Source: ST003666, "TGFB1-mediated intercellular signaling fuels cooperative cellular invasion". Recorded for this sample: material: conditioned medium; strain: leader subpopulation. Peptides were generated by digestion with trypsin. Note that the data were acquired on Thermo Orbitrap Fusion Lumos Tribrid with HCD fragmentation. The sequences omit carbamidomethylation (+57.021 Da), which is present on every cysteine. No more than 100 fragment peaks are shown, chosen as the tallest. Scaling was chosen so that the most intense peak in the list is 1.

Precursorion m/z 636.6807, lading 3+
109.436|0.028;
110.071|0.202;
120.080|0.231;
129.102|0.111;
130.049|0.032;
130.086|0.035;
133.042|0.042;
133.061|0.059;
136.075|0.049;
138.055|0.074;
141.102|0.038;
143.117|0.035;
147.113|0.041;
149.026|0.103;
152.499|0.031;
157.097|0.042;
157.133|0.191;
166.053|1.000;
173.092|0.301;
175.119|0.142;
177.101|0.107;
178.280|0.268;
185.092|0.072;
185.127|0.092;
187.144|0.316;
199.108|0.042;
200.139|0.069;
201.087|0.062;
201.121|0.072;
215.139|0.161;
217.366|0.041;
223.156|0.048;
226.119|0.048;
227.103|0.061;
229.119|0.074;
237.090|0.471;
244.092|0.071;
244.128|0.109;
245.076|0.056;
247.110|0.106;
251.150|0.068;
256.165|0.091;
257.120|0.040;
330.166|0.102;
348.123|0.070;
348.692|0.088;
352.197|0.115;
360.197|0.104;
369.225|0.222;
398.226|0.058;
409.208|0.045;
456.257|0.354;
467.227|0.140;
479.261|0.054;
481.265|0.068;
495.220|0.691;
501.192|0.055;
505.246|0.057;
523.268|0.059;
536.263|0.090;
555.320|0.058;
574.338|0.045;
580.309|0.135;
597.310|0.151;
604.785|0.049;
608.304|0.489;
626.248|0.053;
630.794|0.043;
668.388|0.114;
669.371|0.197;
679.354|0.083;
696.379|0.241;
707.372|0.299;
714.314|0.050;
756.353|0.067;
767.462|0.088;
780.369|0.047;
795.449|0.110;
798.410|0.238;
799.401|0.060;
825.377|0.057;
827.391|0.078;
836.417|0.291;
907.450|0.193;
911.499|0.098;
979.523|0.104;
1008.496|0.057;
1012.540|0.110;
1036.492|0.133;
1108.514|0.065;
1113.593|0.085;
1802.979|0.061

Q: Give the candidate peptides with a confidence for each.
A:
1. SRPAQGVVTTLENVSPPR (99%)

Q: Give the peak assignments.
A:
175.119,y1
369.225,y3
456.257,y4
555.320,y5
669.371,y6
798.410,y7
911.499,y8
1012.540,y9
1113.593,y10
597.310,b6
696.379,b7
348.692,b7++
795.449,b8
398.226,b8++
352.197,y3-NH3
1802.979,y17-H2O
523.268,b5-NH3
679.354,b7-NH3
979.523,b10-H2O
668.388,a7
256.165,int(GVV)

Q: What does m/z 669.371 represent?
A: The peak at m/z 669.371 comes from y6, that is, the last 6 residues (NVSPPR), charge 1+.

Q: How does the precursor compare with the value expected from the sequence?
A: Calc. m/z 636.6814, error -1.2 ppm.

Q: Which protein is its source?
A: Fibronectin (FN1, P02751), residues 1892 to 1909.